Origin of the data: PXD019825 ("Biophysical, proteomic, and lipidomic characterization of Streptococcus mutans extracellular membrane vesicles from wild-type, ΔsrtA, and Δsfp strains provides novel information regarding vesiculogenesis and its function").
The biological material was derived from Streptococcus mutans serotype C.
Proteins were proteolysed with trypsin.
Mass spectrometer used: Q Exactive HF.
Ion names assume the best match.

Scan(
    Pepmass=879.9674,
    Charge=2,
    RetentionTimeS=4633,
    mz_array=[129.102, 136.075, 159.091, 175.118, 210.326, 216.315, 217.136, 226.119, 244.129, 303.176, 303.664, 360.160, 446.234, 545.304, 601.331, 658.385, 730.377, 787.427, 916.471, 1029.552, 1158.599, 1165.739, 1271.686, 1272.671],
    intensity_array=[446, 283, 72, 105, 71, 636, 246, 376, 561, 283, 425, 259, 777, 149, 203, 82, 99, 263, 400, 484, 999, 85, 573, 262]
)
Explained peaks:
1158.599	y10
446.234	y4
1271.686	y11
244.129	DK internal
1029.552	y9
916.471	y8
787.427	y7
360.160	b3
217.136	a2
601.331	b5
545.304	y5
175.118	y1
730.377	b6
658.385	y6
Match: MLDKIELEEIVPSSR (high)
Mods: none | Formula: C76H131N19O26S | Calculated mass: 1757.9233 Da | Precursor error: -1.8 ppm | Share of listed intensity explained: 64% | From protein: ATP-binding cassette domain-containing protein (IGS65_007565, A0AAX1K2G8) | Protein's organism: Streptococcus mutans | Measured neutral mass: 1757.920 Da | Order not shown by the fragments: M1-D3, P12-S14